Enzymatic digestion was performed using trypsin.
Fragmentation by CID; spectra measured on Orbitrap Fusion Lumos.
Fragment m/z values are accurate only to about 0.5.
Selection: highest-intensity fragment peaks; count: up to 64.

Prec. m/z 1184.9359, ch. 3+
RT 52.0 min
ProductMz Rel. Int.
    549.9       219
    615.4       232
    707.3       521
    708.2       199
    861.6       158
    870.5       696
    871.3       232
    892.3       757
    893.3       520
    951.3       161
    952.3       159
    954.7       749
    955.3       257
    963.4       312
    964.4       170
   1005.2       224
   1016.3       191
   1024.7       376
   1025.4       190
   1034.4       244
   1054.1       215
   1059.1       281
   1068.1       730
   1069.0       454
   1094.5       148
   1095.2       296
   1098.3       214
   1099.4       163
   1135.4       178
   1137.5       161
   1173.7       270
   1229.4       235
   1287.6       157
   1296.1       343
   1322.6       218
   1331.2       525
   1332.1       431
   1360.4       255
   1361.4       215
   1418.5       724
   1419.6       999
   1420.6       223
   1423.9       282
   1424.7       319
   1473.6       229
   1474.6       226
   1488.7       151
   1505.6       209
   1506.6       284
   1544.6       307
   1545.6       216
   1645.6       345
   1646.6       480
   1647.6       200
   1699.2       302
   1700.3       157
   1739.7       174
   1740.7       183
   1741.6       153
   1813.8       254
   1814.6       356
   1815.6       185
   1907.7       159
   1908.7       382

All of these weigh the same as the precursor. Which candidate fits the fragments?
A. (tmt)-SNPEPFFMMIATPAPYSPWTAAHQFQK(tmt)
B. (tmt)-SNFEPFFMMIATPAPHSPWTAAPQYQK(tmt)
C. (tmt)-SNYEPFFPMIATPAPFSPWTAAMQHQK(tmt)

Option B. The matched b and y ions number 1 for A, 26 for B and 1 for C.

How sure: very high
Peak assignments:
ion	m/z
b8^2+	615.4
b4	707.3
b4 13C	708.2
y13^2+	870.5
y5	892.3
y5 13C	893.3
b6	951.3
y15^2+	954.7
y6	963.4
y6 13C	964.4
y16^2+	1005.2
b16^2+	1024.7
y7	1034.4
b17-H2O^2+	1059.1
b17^2+	1068.1
b7	1098.3
b7 13C	1099.4
y8	1135.4
b8	1229.4
b21^2+	1296.1
b22-NH3^2+ or b22-H2O^2+	1322.6
b22^2+	1331.2
b9	1360.4
b9 13C	1361.4
y10	1418.5
y23^2+	1423.9
b10	1473.6
b10 13C	1474.6
y24^2+ or y11-NH3	1488.7
y11	1505.6
b11	1544.6
b11 13C	1545.6
b12	1645.6
y13	1739.7
y13 13C	1740.7
b14	1813.8
y15	1907.7